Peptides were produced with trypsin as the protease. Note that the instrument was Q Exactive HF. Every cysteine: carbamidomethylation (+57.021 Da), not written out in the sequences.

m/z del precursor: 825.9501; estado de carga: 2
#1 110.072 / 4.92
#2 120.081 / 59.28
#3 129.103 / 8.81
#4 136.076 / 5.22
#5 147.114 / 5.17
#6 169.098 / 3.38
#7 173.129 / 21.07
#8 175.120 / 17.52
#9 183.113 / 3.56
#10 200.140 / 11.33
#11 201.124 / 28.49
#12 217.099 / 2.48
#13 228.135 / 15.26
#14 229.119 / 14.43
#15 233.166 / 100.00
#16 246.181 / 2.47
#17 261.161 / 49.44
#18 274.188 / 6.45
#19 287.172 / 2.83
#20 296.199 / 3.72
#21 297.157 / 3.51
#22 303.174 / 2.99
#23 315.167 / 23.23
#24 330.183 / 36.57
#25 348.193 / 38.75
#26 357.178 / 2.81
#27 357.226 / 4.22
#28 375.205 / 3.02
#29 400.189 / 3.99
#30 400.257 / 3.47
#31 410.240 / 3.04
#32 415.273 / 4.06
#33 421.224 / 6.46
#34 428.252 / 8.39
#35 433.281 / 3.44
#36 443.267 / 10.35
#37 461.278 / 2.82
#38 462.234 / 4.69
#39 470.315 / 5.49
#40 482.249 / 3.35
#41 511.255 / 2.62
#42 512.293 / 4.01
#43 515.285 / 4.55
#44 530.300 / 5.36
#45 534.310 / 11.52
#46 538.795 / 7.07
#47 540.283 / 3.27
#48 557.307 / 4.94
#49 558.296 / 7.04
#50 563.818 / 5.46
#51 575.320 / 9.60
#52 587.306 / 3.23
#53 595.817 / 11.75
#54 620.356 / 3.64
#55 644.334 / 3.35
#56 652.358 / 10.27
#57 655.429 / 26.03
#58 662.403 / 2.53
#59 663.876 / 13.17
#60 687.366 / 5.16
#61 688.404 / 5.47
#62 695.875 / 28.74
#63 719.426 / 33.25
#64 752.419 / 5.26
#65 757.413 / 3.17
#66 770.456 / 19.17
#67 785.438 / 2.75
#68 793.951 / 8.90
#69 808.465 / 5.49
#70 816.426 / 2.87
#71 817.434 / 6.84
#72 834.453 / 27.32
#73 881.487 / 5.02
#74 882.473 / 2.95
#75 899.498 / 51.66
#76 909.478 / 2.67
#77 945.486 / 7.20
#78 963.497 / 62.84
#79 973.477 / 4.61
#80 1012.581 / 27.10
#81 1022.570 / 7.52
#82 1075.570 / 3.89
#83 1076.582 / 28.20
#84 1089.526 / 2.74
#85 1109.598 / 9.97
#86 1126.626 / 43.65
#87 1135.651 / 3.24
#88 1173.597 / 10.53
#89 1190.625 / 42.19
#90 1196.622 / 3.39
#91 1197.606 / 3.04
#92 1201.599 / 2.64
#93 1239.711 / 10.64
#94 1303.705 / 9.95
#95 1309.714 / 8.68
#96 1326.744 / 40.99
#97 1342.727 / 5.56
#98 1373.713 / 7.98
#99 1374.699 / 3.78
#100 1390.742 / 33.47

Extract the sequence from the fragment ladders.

With m/z 825.9501 and charge 2+, the precursor has a neutral mass of 1649.886 Da.

The y series is read from the C-terminus and starts from water plus a proton (19.018):
y1 175.120: +156.102 = R
y2 274.188: +99.068 = V
y3 421.224: +147.036 = M(+15.99)
y4 534.310: +113.086 = L/I
y5 662.403: +128.093 = K
y6 719.426: +57.023 = G
y7 834.453: +115.027 = D
y8 963.497: +129.044 = E
y9 1076.582: +113.085 = L/I
y10 1190.625: +114.043 = N
y11 1303.705: +113.080 = L/I
y12 1390.742: +87.037 = S
From: last y ion; to: whole peptide (MH+); difference: 260.15 = maybe F + L/I; order not shown

The b ions, taken from the N-terminus, build up from a proton (1.007):
b2 261.161: +260.154 = maybe F + L/I; order not shown
b3 348.193: +87.032 = S
b4 461.278: +113.085 = L/I
b5 575.320: +114.042 = N
b6 688.404: +113.084 = L/I

The steps fix {260.154}SLNLEDGKLM(ox)VR, where a mass stands for residues that they leave open. Any L could be I.

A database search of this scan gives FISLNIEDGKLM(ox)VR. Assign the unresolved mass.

- FI: calculated 260.152, observed 260.154
The peptide's calculated mass is 1649.881 Da.

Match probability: 99%
Peak identities:
| m/z | ion |
|---|---|
| 120.081 | imm. F |
| 173.129 | int(IS-CO) |
| 175.120 | y1 |
| 183.113 | int(IS-H2O) |
| 200.140 | int(LN-CO) |
| 201.124 | int(IS) |
| 228.135 | int(LN) |
| 233.166 | a2 |
| 261.161 | b2 |
| 274.188 | y2 |
| 297.157 | int(SLN-H2O) |
| 315.167 | int(SLN) |
| 330.183 | b3-H2O |
| 348.193 | b3 |
| 357.178 | int(NIE) |
| 357.226 | y3-CH4SO |
| 421.224 | y3 |
| 428.252 | int(ISLN) |
| 433.281 | a4 |
| 443.267 | b4-H2O |
| 461.278 | b4 |
| 482.249 | y8²⁺ |
| 534.310 | y4 |
| 538.795 | y9²⁺ |
| 557.307 | b5-H2O |
| 558.296 | b5-NH3 |
| 563.818 | y10-CH4SO²⁺ |
| 575.320 | b5 |
| 587.306 | y10-NH3²⁺ |
| 595.817 | y10²⁺ |
| 620.356 | y11-CH4SO²⁺ |
| 652.358 | y11²⁺ |
| 655.429 | y6-CH4SO |
| 662.403 | y5 |
| 663.876 | y12-CH4SO²⁺ |
| 687.366 | y12-NH3²⁺ |
| 688.404 | b6 |
| 695.875 | y12²⁺ |
| 719.426 | y6 |
| 752.419 | y13²⁺ |
| 770.456 | y7-CH4SO |
| 793.951 | precursor-CH4SO²⁺ |
| 834.453 | y7 |
| 899.498 | y8-CH4SO |
| 945.486 | y8-H2O |
| 963.497 | y8 |
| 1012.581 | y9-CH4SO |
| 1076.582 | y9 |
| 1126.626 | y10-CH4SO |
| 1173.597 | y10-NH3 |
| 1190.625 | y10 |
| 1239.711 | y11-CH4SO |
| 1303.705 | y11 |
| 1326.744 | y12-CH4SO |
| 1373.713 | y12-NH3 |
| 1390.742 | y12 |